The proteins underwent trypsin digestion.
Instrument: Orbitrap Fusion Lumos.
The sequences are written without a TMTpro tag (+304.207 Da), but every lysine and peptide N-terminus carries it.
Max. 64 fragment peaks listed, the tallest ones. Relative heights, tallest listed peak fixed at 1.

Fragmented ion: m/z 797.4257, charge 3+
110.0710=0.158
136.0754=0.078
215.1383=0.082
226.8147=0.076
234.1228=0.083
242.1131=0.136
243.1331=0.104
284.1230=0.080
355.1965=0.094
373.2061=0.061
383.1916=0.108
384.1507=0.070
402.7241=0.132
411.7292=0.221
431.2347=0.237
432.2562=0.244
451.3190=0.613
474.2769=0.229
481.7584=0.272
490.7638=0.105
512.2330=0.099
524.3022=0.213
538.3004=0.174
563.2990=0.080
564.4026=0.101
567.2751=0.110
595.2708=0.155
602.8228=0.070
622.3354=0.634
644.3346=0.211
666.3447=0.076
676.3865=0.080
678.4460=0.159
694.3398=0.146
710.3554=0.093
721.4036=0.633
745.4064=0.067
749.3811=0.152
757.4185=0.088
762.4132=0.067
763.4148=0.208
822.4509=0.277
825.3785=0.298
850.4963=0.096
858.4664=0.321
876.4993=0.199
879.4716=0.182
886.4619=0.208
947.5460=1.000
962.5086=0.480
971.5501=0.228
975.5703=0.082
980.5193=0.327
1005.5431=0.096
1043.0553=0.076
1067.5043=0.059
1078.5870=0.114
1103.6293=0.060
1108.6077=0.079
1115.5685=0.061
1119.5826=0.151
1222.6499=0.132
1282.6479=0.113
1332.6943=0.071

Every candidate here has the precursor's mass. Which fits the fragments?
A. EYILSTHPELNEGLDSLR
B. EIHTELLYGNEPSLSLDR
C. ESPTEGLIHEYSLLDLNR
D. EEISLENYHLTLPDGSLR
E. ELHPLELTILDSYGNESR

Choice D (EEISLENYHLTLPDGSLR). b and y ions matched: 0 for A, 0 for B, 0 for C, 14 for D and 0 for E.

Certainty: 0.99
What each peak is: y(4)+ (432.2562), y(6)+ (644.3346), y(7)+ (757.4185), y(8)+ (858.4664), y(9)+ (971.5501), y(10)+ (1108.6077), b(2)+ (563.2990), b(3)+ (676.3865), b(4)+ (763.4148), b(5)+ (876.4993), b(6)+ (1005.5431), b(7)+ (1119.5826), b(8)+ (1282.6479), b(9)++ (710.3554), b(4)-H2O+ (745.4064), internal-LPDG (383.1916), imm H (110.0710), imm Y (136.0754)